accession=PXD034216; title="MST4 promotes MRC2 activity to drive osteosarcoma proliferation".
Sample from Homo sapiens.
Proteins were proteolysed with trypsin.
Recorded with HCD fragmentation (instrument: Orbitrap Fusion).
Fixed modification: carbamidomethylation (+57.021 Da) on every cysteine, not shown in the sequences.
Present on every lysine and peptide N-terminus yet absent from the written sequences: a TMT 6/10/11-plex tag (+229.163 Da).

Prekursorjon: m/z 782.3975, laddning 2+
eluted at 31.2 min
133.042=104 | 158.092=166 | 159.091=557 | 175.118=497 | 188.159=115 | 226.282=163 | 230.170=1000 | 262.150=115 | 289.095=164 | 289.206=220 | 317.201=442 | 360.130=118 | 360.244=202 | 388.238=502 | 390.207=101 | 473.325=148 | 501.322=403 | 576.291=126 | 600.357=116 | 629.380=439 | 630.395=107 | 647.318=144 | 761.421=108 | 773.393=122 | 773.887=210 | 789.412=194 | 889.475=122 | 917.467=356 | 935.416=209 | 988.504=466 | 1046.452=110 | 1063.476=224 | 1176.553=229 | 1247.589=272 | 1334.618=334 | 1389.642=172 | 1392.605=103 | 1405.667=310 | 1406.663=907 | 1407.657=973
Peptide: SALQCQAWQSR
Posterior probability: 99%
Modified residues: only the fixed ones
Chemical formula: C63[13C]4H107N20[15N]O20S
Cleavages seen: 10 of 10
Protein match: Lysosomal phospholipase A and acyltransferase (PLA2G15, Q8NCC3)
Observed mass: 1562.780 Da
Fragment annotation: 133.042 [C(cam) immonium] | 158.092 [y1-NH3] | 159.091 [W immonium] | 175.118 [y1] | 230.170 [intact tag] | 262.150 [y2] | 289.095 [int. QC] | 289.206 [a1] | 317.201 [b1] | 360.130 [int. CQA] | 360.244 [a2] | 388.238 [b2] | 390.207 [y3] | 473.325 [a3] | 501.322 [b3] | 576.291 [y4] | 629.380 [b4] | 647.318 [y5] | 773.393 [parent-H2O²⁺] | 773.887 [parent-NH3²⁺] | 789.412 [b5] | 889.475 [a6] | 917.467 [b6] | 935.416 [y7] | 988.504 [b7] | 1046.452 [y8-NH3] | 1063.476 [y8] | 1176.553 [y9] | 1247.589 [y10]